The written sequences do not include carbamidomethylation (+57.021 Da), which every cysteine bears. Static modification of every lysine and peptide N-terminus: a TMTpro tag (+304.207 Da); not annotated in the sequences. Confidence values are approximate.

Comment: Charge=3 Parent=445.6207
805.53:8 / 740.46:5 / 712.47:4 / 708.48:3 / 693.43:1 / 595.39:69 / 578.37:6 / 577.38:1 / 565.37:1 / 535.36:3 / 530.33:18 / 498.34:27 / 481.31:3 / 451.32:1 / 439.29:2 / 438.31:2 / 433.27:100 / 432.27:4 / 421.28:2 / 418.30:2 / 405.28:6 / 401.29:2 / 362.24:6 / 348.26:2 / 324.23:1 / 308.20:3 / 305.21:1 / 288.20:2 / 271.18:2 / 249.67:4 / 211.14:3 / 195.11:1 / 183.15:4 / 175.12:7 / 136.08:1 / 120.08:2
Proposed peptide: GAPPLPPILR (0.99)
Elemental formula: C57[13C]7H108N14[15N]2O14
Calculated mass: 1333.8406 Da
Precursor mass error: -0.3 ppm
Explained intensity: 93%
From protein: WAS/WASL interacting protein family, member 2 (Wipf2, D3ZUD3)
Order not fixed by the main ion series: none
Marked peaks:
175.12	y1
183.15	int(PL-CO)
195.11	int(PP)
211.14	int(PL)
249.67	y4(2+)
271.18	y2-NH3
288.20	y2
305.21	cleaved tag
308.20	int(PPL)
324.23	int(PIL)
362.24	b1
401.29	y3
405.28	a2
421.28	int(LPPI)
433.27	b2
481.31	y4-NH3
498.34	y4
530.33	b3
578.37	y5-NH3
595.39	y5
708.48	y6
712.47	a5
740.46	b5
805.53	y7

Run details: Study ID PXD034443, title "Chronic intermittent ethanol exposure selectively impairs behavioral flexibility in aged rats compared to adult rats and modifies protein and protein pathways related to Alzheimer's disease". The biological source of the sample is Rattus norvegicus. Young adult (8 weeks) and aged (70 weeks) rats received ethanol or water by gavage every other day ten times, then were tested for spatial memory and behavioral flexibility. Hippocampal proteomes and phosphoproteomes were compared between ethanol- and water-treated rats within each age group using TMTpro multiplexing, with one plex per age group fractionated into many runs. Sample details: material: hippocampus; time: young adult (8 weeks old at start); tmt mix: ethanol gavage and water gavage rats; fraction: 14. The digesting enzyme was trypsin. Spectrometer: Q Exactive HF.